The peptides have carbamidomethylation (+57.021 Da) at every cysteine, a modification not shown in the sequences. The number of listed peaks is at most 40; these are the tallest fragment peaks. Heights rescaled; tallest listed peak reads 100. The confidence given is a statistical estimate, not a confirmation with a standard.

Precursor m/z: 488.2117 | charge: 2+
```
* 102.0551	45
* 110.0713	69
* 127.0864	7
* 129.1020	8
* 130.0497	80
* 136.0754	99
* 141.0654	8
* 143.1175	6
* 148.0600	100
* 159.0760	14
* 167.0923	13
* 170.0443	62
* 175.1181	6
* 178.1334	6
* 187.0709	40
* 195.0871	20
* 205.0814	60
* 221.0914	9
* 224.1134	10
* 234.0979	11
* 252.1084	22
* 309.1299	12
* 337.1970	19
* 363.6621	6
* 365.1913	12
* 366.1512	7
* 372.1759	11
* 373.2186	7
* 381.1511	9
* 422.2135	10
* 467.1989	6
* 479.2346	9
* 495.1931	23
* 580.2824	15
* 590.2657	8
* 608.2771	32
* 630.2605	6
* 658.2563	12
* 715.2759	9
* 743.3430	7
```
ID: IGGHGGEYGE (high)
Mods: none
Elemental formula: C41H58N12O16
Bonds covered: 6 of 9
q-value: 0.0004
Measured neutral mass: 974.409 Da
Specificity: one end was not made by the enzyme
Order not fixed by the main ion series: I1-H4
Interpreted peaks: 102.0551 -> E immonium; 110.0713 -> H immonium; 130.0497 -> y1-H2O; 136.0754 -> Y immonium; 143.1175 -> a2; 148.0600 -> y1; 167.0923 -> int(GH-CO); 187.0709 -> y2-H2O; 195.0871 -> int(GH); 205.0814 -> y2; 221.0914 -> int(YG); 252.1084 -> int(GGH); 309.1299 -> int(GGHG); 337.1970 -> a4; 365.1913 -> b4; 381.1511 -> int(HGGE); 422.2135 -> b5; 479.2346 -> b6; 580.2824 -> a7; 590.2657 -> b7-H2O; 608.2771 -> b7

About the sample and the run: Organism: Rattus norvegicus. Recorded for this sample: method: nanoLC-MS/MS, data-dependent acquisition, label-free. Digestion enzyme: trypsin.